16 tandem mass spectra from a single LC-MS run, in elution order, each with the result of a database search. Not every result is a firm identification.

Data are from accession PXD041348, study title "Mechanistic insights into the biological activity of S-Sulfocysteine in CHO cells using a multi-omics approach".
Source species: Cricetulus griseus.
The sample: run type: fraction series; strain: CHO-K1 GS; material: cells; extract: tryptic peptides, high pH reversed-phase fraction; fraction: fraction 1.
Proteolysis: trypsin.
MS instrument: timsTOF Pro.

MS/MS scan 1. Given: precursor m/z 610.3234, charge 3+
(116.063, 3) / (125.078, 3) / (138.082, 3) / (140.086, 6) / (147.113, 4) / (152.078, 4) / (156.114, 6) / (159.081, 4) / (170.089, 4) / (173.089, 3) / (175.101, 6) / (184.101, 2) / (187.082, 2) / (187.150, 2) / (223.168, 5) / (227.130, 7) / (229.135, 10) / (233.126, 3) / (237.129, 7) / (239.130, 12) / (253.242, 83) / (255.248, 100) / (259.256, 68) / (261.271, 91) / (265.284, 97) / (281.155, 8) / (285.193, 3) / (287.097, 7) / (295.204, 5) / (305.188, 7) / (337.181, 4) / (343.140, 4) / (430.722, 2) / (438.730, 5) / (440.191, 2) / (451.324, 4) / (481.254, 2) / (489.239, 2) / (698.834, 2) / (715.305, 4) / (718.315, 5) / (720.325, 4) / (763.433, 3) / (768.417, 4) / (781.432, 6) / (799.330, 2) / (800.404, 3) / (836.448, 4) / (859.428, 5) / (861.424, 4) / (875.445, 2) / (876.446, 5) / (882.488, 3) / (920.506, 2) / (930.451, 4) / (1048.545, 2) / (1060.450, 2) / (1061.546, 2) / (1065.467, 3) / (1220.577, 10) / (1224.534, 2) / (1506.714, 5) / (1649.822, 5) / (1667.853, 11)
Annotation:
mz,ion
451.324,y1 +K[+304.2071]
781.432,y5
882.488,y6 +T
876.446,b5
438.730,b5++
1048.545,b7 +AT
1220.577,b9 +GD
763.433,y5-H2O
859.428,b5-NH3
930.451,b6-NH3
Proposed sequence: [+304.2071]-REGNDATGDGTK[+304.2071] [65%]
Observed mass: 1827.948 Da

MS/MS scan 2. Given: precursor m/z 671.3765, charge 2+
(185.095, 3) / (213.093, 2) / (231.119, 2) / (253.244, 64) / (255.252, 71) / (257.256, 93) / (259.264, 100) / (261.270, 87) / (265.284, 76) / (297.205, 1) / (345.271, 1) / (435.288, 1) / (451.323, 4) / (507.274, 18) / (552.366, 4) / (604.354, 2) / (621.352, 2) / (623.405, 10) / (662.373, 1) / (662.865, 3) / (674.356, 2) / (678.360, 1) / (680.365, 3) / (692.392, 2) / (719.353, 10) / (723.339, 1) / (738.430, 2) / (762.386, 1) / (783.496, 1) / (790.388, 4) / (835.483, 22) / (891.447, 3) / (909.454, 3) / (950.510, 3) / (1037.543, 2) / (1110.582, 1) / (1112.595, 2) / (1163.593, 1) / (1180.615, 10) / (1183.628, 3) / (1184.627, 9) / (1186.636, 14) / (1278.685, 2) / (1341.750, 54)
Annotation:
mz,ion
451.323,y1 +K[+304.2071]
552.366,y2 +T
623.405,y3 +A
738.430,y4 +D
835.483,y5 +P
950.510,y6 +D
507.274,b2 +[+304.2071]-SD
719.353,b4 +PD
790.388,b5 +A
891.447,b6 +T
662.373,parent-H2O++
662.865,parent-NH3++
1341.750,parent
Proposed sequence: [+304.2071]-SDPDATK[+304.2071] [90%]
Calculated mass: 1340.7433 Da
Bond coverage: 6 of 6
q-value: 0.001
From protein: Tryptophan--tRNA ligase, cytoplasmic (Wars1, A0A8C2MNR7)
Position in protein: 77-83
Observed mass: 1340.738 Da
Termini: one end was not made by the enzyme

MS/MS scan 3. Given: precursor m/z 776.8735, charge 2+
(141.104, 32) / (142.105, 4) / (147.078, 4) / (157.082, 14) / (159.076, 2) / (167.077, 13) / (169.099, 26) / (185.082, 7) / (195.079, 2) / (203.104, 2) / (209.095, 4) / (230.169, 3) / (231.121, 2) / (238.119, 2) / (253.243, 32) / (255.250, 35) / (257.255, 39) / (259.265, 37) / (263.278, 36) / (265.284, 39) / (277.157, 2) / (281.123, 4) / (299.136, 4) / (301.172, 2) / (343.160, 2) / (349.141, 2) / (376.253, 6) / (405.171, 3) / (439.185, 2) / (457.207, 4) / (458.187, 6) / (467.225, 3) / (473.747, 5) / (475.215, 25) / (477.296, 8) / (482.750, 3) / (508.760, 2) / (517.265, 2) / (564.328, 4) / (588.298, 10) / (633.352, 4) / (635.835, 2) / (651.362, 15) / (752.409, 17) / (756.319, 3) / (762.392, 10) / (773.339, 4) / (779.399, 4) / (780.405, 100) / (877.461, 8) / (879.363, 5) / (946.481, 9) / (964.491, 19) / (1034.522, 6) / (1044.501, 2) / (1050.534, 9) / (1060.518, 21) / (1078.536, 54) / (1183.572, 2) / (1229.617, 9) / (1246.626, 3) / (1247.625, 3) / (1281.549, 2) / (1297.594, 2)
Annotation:
mz,ion
475.215,y5
773.339,y8 +PSN
376.253,b1 +[+304.2071]-A
477.296,b2 +T
564.328,b3 +S
651.362,b4 +S
780.405,b5 +E
877.461,b6 +P
964.491,b7 +S
1078.536,b8 +N
1246.626,b10 +PA
457.207,y5-H2O
458.187,y5-NH3
756.319,y8-NH3
633.352,b4-H2O
762.392,b5-H2O
946.481,b7-H2O
1060.518,b8-H2O
752.409,a5
1050.534,a8
141.104,int(PA-CO)
159.076,int(AS)
169.099,int(PA)
281.123,int(PSN-H2O)
299.136,int(PSN)
343.160,int(PASS)
467.225,int(PSNPA)
1247.625,b10 isotope
Proposed sequence: [+304.2071]-ATSSEPSNPASSN [99%]
Calculated mass: 1551.7337 Da
Bond coverage: 9 of 12
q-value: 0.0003
From protein: UBX domain-containing protein 4 (Ubxn4, G3GZQ8)
Position in protein: 444-456
Observed mass: 1551.732 Da
Termini: one end was not made by the enzyme

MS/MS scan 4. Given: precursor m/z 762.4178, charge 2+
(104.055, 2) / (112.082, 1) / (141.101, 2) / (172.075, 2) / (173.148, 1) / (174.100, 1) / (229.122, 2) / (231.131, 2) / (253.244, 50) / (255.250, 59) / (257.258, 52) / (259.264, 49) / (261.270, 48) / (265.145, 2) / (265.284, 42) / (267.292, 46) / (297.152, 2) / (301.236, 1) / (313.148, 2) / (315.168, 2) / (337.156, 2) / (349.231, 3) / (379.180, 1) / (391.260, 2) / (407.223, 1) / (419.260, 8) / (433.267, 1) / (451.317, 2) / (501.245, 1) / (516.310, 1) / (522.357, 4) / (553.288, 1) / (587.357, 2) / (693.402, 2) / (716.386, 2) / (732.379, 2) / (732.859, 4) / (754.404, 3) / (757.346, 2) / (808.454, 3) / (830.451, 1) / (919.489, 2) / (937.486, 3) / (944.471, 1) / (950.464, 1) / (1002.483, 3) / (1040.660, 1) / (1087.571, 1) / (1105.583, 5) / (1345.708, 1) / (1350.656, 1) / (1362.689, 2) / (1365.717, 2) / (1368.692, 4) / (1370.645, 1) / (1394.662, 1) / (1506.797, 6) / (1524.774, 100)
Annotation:
mz,ion
451.317,y1 +K[+304.2071]
522.357,y2 +A
808.454,y5 +NGD
937.486,y6 +E
1105.583,y8 +PA
553.288,y8++
419.260,b1 +[+304.2071]-N
516.310,b2 +P
587.357,b3 +A
716.386,b4 +E
1002.483,b7 +NGD
919.489,y6-H2O
1087.571,y8-H2O
391.260,a1
Proposed sequence: [+304.2071]-NPAENGDAK[+304.2071] [65%]
Observed mass: 1522.821 Da

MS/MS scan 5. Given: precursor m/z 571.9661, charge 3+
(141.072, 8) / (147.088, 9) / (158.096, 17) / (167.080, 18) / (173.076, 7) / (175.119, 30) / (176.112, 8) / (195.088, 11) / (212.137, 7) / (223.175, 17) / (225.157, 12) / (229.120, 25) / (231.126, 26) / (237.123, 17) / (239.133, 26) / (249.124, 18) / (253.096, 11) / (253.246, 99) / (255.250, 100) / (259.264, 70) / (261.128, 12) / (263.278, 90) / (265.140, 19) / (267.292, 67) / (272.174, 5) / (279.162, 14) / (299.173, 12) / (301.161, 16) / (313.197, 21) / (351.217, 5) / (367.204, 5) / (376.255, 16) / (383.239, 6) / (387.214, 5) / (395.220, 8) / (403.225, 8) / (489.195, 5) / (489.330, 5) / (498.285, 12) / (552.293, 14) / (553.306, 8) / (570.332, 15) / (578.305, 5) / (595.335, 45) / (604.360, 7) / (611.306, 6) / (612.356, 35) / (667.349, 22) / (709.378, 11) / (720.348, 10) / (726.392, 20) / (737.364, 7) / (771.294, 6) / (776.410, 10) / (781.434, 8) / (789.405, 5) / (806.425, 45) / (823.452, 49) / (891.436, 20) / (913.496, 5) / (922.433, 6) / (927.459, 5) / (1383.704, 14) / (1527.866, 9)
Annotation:
mz,ion
175.119,y1 +R
272.174,y2 +P
612.356,y5 +PSR
726.392,y6 +N
823.452,y7 +P
376.255,b1 +[+304.2071]-A
489.330,b2 +L
604.360,b3 +D
776.410,b5 +GD
891.436,b6 +D
498.285,y4-NH3
595.335,y5-NH3
709.378,y6-NH3
806.425,y7-NH3
403.225,y7-H2O++
Proposed sequence: [+304.2071]-ALDGDDPNPSRPR [99%]
Calculated mass: 1712.8767 Da
Bond coverage: 9 of 12
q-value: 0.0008
From protein: CD99 antigen (Cd99, A0A8C2QI94)
Position in protein: 79-91
Observed mass: 1712.876 Da
Termini: one end was not made by the enzyme

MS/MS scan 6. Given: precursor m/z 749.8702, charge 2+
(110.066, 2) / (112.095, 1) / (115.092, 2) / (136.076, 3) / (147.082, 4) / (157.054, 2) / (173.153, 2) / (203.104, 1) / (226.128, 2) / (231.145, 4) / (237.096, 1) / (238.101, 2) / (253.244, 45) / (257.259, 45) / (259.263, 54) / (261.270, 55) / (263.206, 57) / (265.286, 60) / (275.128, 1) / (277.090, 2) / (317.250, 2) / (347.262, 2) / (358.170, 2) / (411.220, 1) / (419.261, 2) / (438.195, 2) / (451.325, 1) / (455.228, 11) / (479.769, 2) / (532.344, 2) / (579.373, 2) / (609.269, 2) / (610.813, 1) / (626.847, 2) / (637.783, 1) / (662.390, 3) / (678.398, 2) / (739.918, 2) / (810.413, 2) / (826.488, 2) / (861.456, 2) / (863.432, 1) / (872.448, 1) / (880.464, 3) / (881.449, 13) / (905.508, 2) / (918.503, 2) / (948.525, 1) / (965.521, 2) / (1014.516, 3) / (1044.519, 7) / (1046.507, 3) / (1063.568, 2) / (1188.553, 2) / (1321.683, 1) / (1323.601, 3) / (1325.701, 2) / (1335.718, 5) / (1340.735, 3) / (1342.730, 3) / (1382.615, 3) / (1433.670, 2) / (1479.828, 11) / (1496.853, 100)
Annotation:
mz,ion
358.170,y3 +PQN
455.228,y4 +P
810.413,b5
881.449,b6 +A
1044.519,b7 +Y
438.195,y4-NH3
863.432,b6-H2O
136.076,imm Y
Proposed sequence: [+304.2071]-TETSSAYPPQN [55%]
Observed mass: 1497.726 Da

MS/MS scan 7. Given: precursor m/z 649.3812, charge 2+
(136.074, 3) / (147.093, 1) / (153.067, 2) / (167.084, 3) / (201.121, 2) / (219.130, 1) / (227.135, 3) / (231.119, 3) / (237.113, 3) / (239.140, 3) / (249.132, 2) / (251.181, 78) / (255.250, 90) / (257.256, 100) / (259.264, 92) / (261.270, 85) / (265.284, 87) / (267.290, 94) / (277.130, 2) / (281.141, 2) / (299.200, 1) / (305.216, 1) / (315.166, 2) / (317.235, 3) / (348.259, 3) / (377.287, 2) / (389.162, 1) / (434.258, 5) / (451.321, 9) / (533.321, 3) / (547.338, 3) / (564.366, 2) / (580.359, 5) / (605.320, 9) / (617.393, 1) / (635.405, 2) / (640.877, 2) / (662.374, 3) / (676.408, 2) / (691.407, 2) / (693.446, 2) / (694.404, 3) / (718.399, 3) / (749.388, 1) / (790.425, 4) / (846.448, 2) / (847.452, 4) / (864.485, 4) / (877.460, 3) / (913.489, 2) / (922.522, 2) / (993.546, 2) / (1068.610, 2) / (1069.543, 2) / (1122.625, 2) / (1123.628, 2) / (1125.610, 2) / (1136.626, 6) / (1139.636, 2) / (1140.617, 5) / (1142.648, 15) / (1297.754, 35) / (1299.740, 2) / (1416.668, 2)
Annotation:
mz,ion
451.321,y1 +K[+304.2071]
580.359,y2 +E
693.446,y3 +I
605.320,b4
718.399,b5 +I
847.452,b6 +E
676.408,y3-NH3
640.877,parent-NH3++
1297.754,parent
305.216,tag ion
Proposed sequence: [+304.2071]-DAGGIEK[+304.2071] [35%] or [+304.2071]-AGGDLEK[+304.2071] [10%]
More than one peptide fits the precursor and some of the fragments.
Observed mass: 1296.748 Da

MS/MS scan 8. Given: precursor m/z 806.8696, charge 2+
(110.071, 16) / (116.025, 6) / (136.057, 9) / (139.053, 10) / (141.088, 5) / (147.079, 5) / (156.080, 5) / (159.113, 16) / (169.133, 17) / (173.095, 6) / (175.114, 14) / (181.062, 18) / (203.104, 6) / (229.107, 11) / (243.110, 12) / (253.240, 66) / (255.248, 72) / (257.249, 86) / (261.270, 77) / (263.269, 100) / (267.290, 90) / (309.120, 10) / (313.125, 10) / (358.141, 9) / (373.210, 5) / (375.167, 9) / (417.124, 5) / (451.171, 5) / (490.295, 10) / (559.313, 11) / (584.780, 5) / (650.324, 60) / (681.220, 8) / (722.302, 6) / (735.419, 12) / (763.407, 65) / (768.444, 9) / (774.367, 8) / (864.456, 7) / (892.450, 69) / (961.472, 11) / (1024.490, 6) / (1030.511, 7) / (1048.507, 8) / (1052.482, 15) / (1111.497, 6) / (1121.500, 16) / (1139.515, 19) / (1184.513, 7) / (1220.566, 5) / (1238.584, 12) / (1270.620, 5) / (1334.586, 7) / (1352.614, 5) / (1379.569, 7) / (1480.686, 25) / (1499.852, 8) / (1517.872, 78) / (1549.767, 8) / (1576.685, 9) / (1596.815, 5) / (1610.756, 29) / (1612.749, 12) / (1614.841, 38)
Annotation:
mz,ion
375.167,y3 +NQN
490.295,b2 +[+304.2071]-NA
650.324,b3 +C[+57.0215]
763.407,b4 +I
892.450,b5 +E
1052.482,b6 +C[+57.0215]
1139.515,b7 +S
1238.584,b8 +V
1352.614,b9 +N
1480.686,b10 +Q
243.110,y2-H2O
1121.500,b7-H2O
1220.566,b8-H2O
735.419,a4
864.456,a5
1024.490,a6
Proposed sequence: [+304.2071]-NAC[+57.0215]IEC[+57.0215]SVNQN [99%]
Calculated mass: 1611.7306 Da
Bond coverage: 9 of 10
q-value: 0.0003
From protein: Ataxin-10 (Atxn10, A0A9J7F631)
Position in protein: 90-100
Observed mass: 1611.725 Da
Termini: one end was not made by the enzyme

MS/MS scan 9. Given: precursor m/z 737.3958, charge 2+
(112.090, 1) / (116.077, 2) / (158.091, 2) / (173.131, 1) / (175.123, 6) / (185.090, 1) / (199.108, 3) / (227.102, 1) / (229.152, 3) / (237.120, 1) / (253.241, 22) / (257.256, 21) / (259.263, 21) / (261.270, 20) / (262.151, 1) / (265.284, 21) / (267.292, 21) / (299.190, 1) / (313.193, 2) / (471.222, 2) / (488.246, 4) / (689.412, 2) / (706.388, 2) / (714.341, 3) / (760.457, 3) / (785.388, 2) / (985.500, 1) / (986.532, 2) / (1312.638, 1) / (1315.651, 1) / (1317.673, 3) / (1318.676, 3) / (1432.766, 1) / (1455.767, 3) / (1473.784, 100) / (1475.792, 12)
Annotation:
mz,ion
262.151,y2 +SR
488.246,y4 +PE
714.341,y6 +PE
785.388,y7 +A
985.500,y9 +SL
689.412,b4
760.457,b5 +A
986.532,b7 +PE
158.091,y1-NH3
471.222,y4-NH3
1473.784,parent
Proposed sequence: [+304.2071]-PSSLAPEPESR [90%]
Calculated mass: 1472.7796 Da
Bond coverage: 5 of 10
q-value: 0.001
Observed mass: 1472.777 Da
Termini: one end was not made by the enzyme

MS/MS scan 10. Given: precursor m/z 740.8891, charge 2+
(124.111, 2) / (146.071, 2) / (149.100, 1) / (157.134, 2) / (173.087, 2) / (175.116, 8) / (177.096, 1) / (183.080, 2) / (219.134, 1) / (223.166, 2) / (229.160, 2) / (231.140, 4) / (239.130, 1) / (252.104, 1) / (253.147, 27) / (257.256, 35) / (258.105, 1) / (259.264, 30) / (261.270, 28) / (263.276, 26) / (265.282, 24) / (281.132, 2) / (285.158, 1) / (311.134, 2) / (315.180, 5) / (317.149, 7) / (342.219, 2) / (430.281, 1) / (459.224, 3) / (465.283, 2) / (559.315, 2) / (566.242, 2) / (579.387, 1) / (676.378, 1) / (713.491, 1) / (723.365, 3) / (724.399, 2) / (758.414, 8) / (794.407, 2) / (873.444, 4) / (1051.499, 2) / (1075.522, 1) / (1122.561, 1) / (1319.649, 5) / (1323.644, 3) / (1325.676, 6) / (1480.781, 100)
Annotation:
mz,ion
175.116,y1 +R
430.281,y4 +ALA
559.315,y5 +E
758.414,y7 +AQ
873.444,y8 +D
1075.522,y10 +AM
723.365,b4
794.407,b5 +A
1051.499,b7 +QE
1122.561,b8 +A
342.219,y3-NH3
1480.781,parent
Proposed sequence: [+304.2071]-TAMDAQEALAR [90%]
Calculated mass: 1479.7676 Da
Bond coverage: 8 of 10
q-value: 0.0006
Observed mass: 1479.764 Da
Termini: one end was not made by the enzyme

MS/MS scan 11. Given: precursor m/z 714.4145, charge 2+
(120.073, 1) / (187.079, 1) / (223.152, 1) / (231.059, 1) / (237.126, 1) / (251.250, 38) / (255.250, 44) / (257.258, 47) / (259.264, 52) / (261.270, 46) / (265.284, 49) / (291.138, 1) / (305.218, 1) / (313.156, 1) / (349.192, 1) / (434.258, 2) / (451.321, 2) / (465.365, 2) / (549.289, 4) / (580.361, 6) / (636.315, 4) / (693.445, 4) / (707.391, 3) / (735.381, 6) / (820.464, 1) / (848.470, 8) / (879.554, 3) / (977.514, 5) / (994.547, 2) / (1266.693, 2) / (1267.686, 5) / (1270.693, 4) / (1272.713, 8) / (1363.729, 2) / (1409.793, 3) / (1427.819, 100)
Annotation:
mz,ion
451.321,y1 +K[+304.2071]
580.361,y2 +E
693.445,y3 +I
879.554,y5 +SV
434.258,b1 +[+304.2071]-E
549.289,b2 +D
636.315,b3 +S
735.381,b4 +V
848.470,b5 +I
977.514,b6 +E
707.391,a4
1427.819,parent
Proposed sequence: [+304.2071]-EDSVIEK[+304.2071] [75%]
Observed mass: 1426.814 Da

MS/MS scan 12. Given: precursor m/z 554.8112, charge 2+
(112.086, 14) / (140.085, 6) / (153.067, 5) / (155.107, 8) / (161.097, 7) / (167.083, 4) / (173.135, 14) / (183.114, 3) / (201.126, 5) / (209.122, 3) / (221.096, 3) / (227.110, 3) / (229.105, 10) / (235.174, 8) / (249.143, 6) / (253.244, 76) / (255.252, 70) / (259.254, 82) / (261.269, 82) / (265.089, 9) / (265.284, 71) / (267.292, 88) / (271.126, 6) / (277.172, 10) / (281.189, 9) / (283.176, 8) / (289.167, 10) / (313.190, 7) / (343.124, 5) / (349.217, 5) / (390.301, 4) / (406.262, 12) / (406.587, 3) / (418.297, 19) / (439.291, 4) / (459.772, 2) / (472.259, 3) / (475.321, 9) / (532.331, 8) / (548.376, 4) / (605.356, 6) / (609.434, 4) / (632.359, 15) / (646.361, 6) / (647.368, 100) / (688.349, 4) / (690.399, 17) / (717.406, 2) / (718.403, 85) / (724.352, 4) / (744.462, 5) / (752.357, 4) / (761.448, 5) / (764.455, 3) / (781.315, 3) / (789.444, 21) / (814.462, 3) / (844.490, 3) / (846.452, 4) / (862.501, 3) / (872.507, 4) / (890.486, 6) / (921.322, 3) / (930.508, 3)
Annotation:
mz,ion
418.297,b1 +[+304.2071]-I
475.321,b2 +G
532.331,b3 +G
647.368,b4 +D
718.403,b5 +A
789.444,b6 +A
890.486,b7 +T
201.126,y2-H2O
390.301,a1
761.448,a6
Proposed sequence: [+304.2071]-IGGDAATTV [98%]
Calculated mass: 1107.6096 Da
Bond coverage: 7 of 8
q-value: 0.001
From protein: Far upstream element-binding protein 2 (Khsrp, A0A8C2LVL8)
Position in protein: 89-97
Observed mass: 1107.608 Da
Termini: one end was not made by the enzyme

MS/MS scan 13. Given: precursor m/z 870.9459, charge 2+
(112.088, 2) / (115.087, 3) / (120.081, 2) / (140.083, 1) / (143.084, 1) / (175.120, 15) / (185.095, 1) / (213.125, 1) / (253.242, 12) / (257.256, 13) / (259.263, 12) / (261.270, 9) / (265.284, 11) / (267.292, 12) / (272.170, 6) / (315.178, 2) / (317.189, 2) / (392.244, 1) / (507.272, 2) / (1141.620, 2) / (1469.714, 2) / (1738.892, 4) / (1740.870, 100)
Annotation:
mz,ion
175.120,y1 +R
272.170,y2 +P
392.244,b1 +[+304.2071]-S
507.272,b2 +D
1469.714,b11
1740.870,parent
112.088,imm R-NH3
120.081,imm F
Proposed sequence: [+304.2071]-SDSNEFSVIADPR [60%]
Observed mass: 1739.877 Da

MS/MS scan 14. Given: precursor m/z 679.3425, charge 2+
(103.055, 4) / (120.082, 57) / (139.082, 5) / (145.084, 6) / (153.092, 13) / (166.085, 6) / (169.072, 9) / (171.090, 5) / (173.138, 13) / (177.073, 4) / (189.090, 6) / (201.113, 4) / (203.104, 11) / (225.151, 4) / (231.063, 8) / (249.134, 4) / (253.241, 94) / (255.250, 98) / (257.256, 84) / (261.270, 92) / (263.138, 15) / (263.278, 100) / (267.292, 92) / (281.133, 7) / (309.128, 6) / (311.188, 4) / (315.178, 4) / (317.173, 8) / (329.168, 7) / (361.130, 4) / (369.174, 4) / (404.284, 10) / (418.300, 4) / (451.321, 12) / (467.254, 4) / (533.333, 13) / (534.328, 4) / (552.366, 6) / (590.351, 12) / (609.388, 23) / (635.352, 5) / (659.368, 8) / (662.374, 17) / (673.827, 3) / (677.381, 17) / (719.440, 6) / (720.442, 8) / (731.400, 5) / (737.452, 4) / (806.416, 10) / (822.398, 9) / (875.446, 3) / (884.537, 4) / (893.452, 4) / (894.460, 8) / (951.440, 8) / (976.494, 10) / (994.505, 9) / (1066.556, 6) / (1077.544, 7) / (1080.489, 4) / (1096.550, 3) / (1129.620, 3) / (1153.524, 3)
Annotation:
mz,ion
166.085,y1 +F
263.138,y2 +P
404.284,b1 +[+304.2071]-V
533.333,b2 +E
590.351,b3 +G
677.381,b4 +S
806.416,b5 +E
893.452,b6 +S
994.505,b7 +T
659.368,b4-H2O
875.446,b6-H2O
976.494,b7-H2O
1077.544,b8-H2O
120.082,imm F
Proposed sequence: [+304.2071]-VEGSESTTPF [99%]
Calculated mass: 1356.6734 Da
Bond coverage: 9 of 9
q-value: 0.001
Observed mass: 1356.670 Da
Termini: one end was not made by the enzyme

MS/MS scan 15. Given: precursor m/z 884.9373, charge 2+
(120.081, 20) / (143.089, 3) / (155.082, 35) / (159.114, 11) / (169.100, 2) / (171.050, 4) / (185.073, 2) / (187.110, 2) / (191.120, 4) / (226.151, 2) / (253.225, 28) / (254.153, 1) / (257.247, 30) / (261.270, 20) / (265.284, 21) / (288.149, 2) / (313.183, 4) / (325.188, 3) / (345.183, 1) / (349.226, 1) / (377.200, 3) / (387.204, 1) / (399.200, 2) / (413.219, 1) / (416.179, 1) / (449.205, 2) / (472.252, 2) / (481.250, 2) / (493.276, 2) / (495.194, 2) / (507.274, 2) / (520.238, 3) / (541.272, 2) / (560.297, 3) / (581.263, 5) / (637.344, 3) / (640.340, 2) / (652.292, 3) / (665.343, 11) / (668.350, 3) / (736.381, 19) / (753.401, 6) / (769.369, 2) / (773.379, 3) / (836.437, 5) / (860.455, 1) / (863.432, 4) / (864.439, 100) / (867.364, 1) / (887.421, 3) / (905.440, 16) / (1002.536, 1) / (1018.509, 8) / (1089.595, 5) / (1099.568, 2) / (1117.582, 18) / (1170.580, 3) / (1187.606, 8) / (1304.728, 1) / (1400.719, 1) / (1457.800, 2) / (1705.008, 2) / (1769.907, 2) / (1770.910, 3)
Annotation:
mz,ion
581.263,y5
652.292,y6 +A
905.440,y9 +PGV
507.274,b2 +[+304.2071]-DS
665.343,b4 +SA
736.381,b5 +A
864.439,b6 +Q
1018.509,b8 +PG
1117.582,b9 +V
416.179,y4-H2O
887.421,y9-H2O
1099.568,b9-H2O
637.344,a4
155.082,int(PG)
159.114,int(SV-CO)
187.110,int(SV)
325.188,int(PGVA)
449.205,int(FSVD)
120.081,imm F
Proposed sequence: [+304.2071]-DSSAAQPGVAFSVDN [99%]
Calculated mass: 1767.8600 Da
Bond coverage: 7 of 14
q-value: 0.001
From protein: Leucine-rich repeat protein SHOC-2 (Shoc2, G3I6S5)
Position in protein: 56-70
Observed mass: 1767.860 Da
Termini: one end was not made by the enzyme

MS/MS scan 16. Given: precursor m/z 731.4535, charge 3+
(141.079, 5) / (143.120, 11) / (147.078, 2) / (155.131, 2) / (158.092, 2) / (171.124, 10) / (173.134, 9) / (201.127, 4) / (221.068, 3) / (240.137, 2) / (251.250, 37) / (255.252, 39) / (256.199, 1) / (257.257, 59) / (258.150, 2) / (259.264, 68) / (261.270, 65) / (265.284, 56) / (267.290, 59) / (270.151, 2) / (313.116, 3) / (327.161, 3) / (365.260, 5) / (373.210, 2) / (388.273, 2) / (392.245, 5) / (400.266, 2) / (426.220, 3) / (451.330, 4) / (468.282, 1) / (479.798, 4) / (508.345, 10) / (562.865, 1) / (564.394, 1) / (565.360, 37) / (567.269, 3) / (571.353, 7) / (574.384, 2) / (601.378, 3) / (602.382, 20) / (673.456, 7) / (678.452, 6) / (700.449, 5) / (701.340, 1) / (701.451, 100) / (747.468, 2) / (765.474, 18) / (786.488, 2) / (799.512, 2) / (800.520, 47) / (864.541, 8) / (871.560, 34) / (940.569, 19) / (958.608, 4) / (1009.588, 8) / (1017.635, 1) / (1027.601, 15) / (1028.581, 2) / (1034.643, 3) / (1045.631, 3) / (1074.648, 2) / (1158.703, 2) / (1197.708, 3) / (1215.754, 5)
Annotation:
mz,ion
508.345,y2 +GK[+304.2071]
565.360,y3 +G
678.452,y4 +L
765.474,y5 +S
864.541,y6 +V
1034.643,y8 +GL
392.245,b1 +[+304.2071]-S
602.382,b3 +PL
701.451,b4 +V
800.520,b5 +V
871.560,b6 +A
958.608,b7 +S
1045.631,b8 +S
1158.703,b9 +L
747.468,y5-H2O
1017.635,y8-NH3
940.569,b7-H2O
1027.601,b8-H2O
1197.708,b10-H2O
574.384,a3
673.456,a4
Proposed sequence: [+304.2071]-SPLVVASSLGLVSLGGK[+304.2071] [99%]
Calculated mass: 2191.3437 Da
Bond coverage: 13 of 16
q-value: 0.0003
Observed mass: 2191.339 Da
Termini: one end was not made by the enzyme